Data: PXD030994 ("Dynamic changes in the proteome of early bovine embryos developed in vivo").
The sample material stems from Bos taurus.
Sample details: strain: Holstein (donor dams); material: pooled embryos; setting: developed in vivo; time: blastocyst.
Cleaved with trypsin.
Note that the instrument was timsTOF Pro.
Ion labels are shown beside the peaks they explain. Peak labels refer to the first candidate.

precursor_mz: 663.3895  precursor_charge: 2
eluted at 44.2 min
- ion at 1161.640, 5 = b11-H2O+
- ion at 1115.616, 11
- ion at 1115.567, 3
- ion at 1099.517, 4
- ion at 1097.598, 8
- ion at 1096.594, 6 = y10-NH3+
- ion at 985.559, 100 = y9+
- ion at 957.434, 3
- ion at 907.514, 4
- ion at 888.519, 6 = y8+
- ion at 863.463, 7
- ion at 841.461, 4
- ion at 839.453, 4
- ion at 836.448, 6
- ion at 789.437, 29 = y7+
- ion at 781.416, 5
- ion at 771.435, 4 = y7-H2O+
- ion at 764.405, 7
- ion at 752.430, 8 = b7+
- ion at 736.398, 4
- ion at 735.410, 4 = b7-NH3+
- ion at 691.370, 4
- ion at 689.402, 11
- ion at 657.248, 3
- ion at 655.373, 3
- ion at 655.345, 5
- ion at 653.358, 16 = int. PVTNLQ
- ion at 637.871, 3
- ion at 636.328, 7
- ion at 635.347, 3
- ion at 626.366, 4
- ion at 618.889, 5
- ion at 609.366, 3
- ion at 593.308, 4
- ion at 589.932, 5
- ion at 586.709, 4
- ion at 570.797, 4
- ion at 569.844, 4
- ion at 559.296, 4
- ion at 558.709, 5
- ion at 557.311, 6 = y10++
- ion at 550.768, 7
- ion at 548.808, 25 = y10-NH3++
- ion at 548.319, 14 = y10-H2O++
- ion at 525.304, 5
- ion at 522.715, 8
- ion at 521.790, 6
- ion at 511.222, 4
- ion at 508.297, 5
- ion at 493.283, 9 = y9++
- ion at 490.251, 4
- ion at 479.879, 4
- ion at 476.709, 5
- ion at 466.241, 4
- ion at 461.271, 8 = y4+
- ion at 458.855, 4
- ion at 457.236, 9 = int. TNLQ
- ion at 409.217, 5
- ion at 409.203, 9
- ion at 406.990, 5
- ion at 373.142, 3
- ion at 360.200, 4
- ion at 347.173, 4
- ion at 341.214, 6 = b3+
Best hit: VLQPVTNLQVSK
Reliability: 99%
Modifications: none
Precursor mass error: -5.3 ppm
Matched intensity: 52%
Measured neutral mass: 1324.764 Da
Order not shown by the fragments: V1-L2, T6-N7, Q9-K12